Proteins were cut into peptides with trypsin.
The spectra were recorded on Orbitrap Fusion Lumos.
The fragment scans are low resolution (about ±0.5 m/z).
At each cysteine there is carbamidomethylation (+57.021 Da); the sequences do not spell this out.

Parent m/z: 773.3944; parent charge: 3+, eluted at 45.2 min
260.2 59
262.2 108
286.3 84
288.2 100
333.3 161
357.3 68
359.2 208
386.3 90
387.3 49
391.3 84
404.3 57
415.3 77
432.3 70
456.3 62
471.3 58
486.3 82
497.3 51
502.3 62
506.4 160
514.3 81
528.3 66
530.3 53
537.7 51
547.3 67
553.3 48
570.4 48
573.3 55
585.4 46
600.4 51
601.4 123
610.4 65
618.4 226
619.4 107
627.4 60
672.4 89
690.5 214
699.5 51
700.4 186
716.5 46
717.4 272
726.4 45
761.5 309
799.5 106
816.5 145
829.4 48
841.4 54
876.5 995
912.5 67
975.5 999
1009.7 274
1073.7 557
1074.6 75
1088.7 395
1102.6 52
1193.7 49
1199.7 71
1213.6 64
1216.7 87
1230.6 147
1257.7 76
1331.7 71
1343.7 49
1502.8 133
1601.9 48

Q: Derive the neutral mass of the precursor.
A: The expression (m/z − 1.00728) × 3 evaluates to 2317.161 Da.

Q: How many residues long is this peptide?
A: 22 residues in total.

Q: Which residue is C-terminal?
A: Lysine (K).

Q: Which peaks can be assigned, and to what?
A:
y2 +LK 260.2
y3 +M 391.3
y4 +D 506.4
y5 +I 619.4
y6 +A 690.5
y7 +A 761.5
y8 +D 876.5
y9 +V 975.5
y10 +L 1088.7
y11 +Q 1216.7
y12 +D 1331.7
y14 +GN 1502.8
y15 +V 1601.9
b2 +FN 262.2
b3 +A 333.3
b4 +V 432.3
b5 +D 547.3
b6 +A 618.4
b7 +V 717.4
b7++ 359.2
b8 +V 816.5
b11 +GND 1102.6
b12 +Q 1230.6
b13 +L 1343.7
y11-NH3 1199.7
b4-NH3 415.3
b5-NH3 530.3
b7-H2O 699.5
b7-NH3 700.4
b8-NH3 799.5
b17-H2O++ 841.4
a4 404.3
b6-NH3 or y5-H2O 601.4
b13++ or y6-H2O 672.4

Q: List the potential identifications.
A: FNAVDAVVGNDQLVDAAIDMLK (prob. 0.99)

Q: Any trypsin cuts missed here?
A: There are none.

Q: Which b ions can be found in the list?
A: b2, b3, b4, b5, b6, b7, b8, b11, b12 and b13.